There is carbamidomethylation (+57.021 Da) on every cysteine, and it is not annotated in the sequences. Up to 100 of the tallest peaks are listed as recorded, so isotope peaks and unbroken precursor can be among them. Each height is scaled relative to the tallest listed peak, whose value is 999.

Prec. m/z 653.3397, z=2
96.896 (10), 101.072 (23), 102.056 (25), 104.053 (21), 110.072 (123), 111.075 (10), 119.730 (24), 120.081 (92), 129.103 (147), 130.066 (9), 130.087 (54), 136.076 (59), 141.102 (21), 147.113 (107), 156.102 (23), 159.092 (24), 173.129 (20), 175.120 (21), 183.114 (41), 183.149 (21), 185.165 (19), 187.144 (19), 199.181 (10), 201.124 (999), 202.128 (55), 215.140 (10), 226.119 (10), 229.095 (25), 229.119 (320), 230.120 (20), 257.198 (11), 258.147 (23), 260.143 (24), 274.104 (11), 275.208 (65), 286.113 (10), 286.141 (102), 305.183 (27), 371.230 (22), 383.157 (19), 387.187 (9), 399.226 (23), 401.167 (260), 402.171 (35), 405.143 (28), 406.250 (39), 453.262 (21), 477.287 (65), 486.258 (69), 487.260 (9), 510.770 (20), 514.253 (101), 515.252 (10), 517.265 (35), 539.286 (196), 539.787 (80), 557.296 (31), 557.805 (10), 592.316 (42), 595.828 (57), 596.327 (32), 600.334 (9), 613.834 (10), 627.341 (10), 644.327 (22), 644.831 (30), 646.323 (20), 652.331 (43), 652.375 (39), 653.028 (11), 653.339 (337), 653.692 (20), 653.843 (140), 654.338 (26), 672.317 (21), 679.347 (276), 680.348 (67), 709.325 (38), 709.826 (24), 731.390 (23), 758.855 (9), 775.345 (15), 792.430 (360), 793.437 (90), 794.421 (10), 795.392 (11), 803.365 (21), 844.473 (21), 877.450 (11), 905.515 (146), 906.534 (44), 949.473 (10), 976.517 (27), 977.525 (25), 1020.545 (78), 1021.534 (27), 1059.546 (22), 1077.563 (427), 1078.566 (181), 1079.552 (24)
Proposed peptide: DIGN(deam)IISDAMKK - confident, 99%
Calculated monoisotopic mass: 1304.6646 Da; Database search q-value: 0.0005; Protein match: 60 kDa heat shock protein, mitochondrial (Hspd1, P63038); Taxon: Mus musculus; Neutral mass: 1304.665 Da
Peak assignments: 104.053 -> immonium M; 129.103 -> y1-H2O+; 130.087 -> y1-NH3+; 147.113 -> y1+; 201.124 -> a2+; 202.128 -> a2+ isotope; 229.119 -> b2+; 230.120 -> b2+ isotope; 257.198 -> y2-H2O+; 258.147 -> a3+; 260.143 -> MK internal; 274.104 -> SDA internal; 275.208 -> y2+; 286.141 -> b3+; 383.157 -> b4-H2O+; 387.187 -> ISDA internal; 399.226 -> IGN(deam)I internal; 401.167 -> b4+; 402.171 -> b4+ isotope; 405.143 -> SDAM internal; 406.250 -> y3+; 453.262 -> y8++; 477.287 -> y4+; 486.258 -> a5+; 487.260 -> a5+ isotope; 510.770 -> y9++; 514.253 -> b5+; 515.252 -> b5+ isotope; 539.286 -> y10++; 539.787 -> y10++ isotope; 592.316 -> y5+; 595.828 -> y11++; 596.327 -> y11++ isotope; 627.341 -> b6+; 644.831 -> p-NH3++; 653.339 -> p++; 653.843 -> p++ isotope; 679.347 -> y6+; 680.348 -> y6+ isotope; 792.430 -> y7+; 793.437 -> y7+ isotope; 905.515 -> y8+; 1020.545 -> y9+; 1059.546 -> y10-H2O+; 1077.563 -> y10+; 1078.566 -> y10+ isotope

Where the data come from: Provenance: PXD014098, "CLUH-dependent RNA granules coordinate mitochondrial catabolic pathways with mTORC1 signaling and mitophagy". The sample was taken from Mus musculus. Proteins extracted in 4% SDS, acetone precipitated, reduced/alkylated, LysC/trypsin digested, SDB-RPS StageTip desalted; Easy nLC 1000 with 50 cm C18 column, 240 min gradient, Q Exactive Plus DDA top10 HCD; MaxQuant LFQ. Experimental condition: material: primary hepatocytes; genotype: liver-specific Cluh knockout. Protease: trypsin. Spectra were acquired by HCD fragmentation.